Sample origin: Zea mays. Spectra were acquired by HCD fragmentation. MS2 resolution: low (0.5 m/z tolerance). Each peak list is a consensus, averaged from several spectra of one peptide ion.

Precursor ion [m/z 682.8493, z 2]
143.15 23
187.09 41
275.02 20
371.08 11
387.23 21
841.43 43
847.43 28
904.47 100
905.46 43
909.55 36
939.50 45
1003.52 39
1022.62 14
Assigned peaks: 187.09: a(2); 387.23: y(3); 847.43: y(7); 904.47: y(8); 905.46: y(8) iso1; 1003.52: y(9)
ID: DVM(ox)VGVVM(ox)DVLR (highly likely, 90%)
Calculated mass: 1363.6840 Da
Intensity explained: 59%
Backbone bonds with an ion: 4 of 11
Order taken from the database: D1-M3, V6-D9, V10-R12